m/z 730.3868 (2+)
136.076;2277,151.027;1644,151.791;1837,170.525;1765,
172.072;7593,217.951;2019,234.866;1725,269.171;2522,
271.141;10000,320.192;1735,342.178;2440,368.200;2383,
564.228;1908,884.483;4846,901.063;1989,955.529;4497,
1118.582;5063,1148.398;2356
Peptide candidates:
#1 GNVAYATSTGGIVNK[Label:13C(6)15N(2)]	90%
Chemical formula: C56[13C]6H102N16[15N]2O22
Explained intensity: 67%
Cleavages seen: 6 of 14
Protein match: Isoaspartyl peptidase/L-asparaginase (ASRGL1, Q7L266)
Location: 178-192
Taxon: Homo sapiens
Neutral mass: 1458.759 Da
Order not fixed by the main ion series: G1-N2, T7-V13, N14-K15
Marked peaks:
| m/z | ion |
|---|---|
| 271.141 | b3 |
| 172.072 | b2 |
| 1118.582 | y11 |
| 884.483 | y9 |
| 955.529 | y10 |
| 269.171 | y2 |
| 342.178 | b4 |
| 136.076 | imm(Y) |

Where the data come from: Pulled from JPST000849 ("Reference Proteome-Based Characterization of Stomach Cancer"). The sample was sourced from Homo sapiens. Gastric cancer cell lysates mixed with a heavy SILAC-labelled reference proteome, digested, peptides fractionated, and fractions analysed by LC-MS/MS on a Q Exactive. Conditions of this sample: strain: SNU-5; material: cells; health: stomach cancer; fraction: fraction 7. Protease used: trypsin. Instrument: Q Exactive, HCD.